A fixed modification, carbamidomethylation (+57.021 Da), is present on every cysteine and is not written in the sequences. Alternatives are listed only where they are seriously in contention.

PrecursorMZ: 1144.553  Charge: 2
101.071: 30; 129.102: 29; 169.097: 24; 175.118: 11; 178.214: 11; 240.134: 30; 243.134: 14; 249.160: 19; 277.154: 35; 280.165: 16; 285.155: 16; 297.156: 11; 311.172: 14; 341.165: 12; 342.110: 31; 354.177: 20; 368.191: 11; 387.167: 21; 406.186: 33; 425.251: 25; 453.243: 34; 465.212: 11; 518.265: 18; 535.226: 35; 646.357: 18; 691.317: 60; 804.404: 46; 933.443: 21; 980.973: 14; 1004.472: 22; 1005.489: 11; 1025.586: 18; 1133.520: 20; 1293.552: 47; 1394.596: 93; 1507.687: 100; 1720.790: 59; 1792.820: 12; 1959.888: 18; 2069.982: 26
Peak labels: 175.118 is y1 +R, 406.186 is y3 +AC, 535.226 is y4 +E, 691.317 is y6 +GV, 804.404 is y7 +L, 933.443 is y8 +E, 1004.472 is y9 +A, 1133.520 is y10 +E, 1293.552 is y11 +C, 1394.596 is y12 +T, 1507.687 is y13 +L, 1720.790 is y16 +GGV, 2069.982 is y20-18, 311.172 is b3-18, 169.097 is internal-PA, 240.134 is internal-PAA, 243.134 is internal-EL, 285.155 is internal-AGGV, 297.156 is internal-QPA, 354.177 is internal-PAAGG, 368.191 is internal-QPAA, 453.243 is internal-PAAGGV, 101.071 is imm(Q)
Putative peptide: LSQPAAGGVLTCEAELGVEACR
Est. probability: 99%
Next best: -
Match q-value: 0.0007 | Residues the ladder does not order: L1-A6, G7-V9, G17-V18, A20-C21

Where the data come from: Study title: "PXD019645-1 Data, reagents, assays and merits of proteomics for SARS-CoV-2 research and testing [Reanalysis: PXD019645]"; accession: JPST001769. The peptides result from digestion with trypsin. Note that the instrument was Orbitrap Fusion Lumos.